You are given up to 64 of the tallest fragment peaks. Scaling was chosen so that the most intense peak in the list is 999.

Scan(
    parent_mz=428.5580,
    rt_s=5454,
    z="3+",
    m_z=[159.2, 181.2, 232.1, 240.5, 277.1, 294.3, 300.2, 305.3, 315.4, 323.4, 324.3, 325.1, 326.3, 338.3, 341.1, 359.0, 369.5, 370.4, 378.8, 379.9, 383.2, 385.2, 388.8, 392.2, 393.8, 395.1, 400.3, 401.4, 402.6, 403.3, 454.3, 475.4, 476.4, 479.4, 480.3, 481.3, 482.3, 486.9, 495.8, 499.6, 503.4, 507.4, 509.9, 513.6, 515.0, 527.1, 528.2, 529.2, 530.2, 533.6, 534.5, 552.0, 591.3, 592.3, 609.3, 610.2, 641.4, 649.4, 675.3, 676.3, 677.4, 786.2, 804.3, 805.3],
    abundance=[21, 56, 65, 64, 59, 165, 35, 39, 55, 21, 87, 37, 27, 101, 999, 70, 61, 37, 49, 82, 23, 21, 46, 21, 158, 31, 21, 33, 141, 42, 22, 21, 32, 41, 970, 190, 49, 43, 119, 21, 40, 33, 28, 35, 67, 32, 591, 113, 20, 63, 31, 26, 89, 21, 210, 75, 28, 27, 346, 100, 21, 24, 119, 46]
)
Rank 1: R[+6.0201]YSDFEWLR[+6.0201]
Reliability: near certain
Modified residues: a heavy SILAC label on R1 and a heavy SILAC label on R9 | Formula: C47[13C]12H82N16O16 | Monoisotopic mass: 1282.6497 Da | Precursor error: +1.9 ppm | Intensity explained: 59% | Source protein: Sorting nexin-3 (SNX3, O60493) | Species: Homo sapiens | Precursor neutral mass: 1282.652 Da | Order not fixed by the main ion series: R1-D4
Annotation: 181.2 -> y1+, 294.3 -> y2+, 480.3 -> y3+, 609.3 -> y4+, 378.8 -> y5++, 528.2 -> b4+, 675.3 -> b5+, 338.3 -> b5++, 804.3 -> b6+, 402.6 -> b6++, 495.8 -> b7++, 277.1 -> y2-NH3+, 591.3 -> y4-H2O+, 393.8 -> b6-H2O++, 385.2 -> a3+, 481.3 -> y3+ M+1, 529.2 -> b4+ M+1, 592.3 -> y4-H2O+ M+1, 610.2 -> y4+ M+1, 676.3 -> b5+ M+1, 805.3 -> b6+ M+1

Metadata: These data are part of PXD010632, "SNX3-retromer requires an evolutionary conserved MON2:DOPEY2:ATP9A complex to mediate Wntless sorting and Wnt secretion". Biological source: Homo sapiens. Recorded for this sample: strain: RPE-1; material: cell lysate; extract: GFP nanotrap immunoprecipitation; silac channels: GFP (light), GFP-SNX3 (medium), GFP-SNX12 (heavy). Peptides were produced with trypsin as the protease. The peptide ions were fragmented by CID; the mass spectrometer was LTQ Orbitrap Velos. Low-resolution MS/MS; allow 0.5 m/z on fragment masses.